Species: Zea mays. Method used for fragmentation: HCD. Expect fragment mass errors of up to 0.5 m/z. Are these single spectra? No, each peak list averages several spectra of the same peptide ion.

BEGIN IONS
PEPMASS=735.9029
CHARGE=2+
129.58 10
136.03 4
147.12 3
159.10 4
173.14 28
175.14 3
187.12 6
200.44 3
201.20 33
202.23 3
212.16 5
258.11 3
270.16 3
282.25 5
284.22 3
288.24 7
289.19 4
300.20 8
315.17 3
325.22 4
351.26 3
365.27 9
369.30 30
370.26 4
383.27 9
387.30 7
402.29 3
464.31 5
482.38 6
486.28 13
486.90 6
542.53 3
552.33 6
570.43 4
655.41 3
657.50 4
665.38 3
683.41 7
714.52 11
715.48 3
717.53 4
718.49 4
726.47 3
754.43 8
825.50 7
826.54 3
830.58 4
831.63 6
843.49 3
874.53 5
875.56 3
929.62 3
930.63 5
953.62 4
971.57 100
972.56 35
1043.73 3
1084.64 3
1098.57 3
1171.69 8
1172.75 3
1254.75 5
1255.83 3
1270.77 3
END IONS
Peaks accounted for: {"971.57": "y(10)", "972.56": "y(10)+i", "201.20": "b(2)", "369.30": "b(4)-H2O", "173.14": "a(2)", "486.28": "y(10)(2+)", "714.52": "y(8)", "300.20": "b(3)", "1171.69": "y(12)", "387.30": "b(4)", "482.38": "b(5)-H2O", "282.25": "b(3)-H2O", "874.53": "y(9)", "657.50": "y(7)", "370.26": "b(4)-H2O+i", "953.62": "y(10)-H2O", "402.29": "y(4)", "1084.64": "y(11)", "715.48": "y(8)+i", "1172.75": "y(12)+i", "147.12": "y(1)", "875.56": "y(9)+i", "1270.77": "y(13)"}
Best hit: TVVSIPC[Carbamidomethyl]GPSALAAK (almost certain)
Modifications: carbamidomethylation on C7 | Matched intensity: 63% | Order taken from the database: T1-V2, P9-A11, L12-A14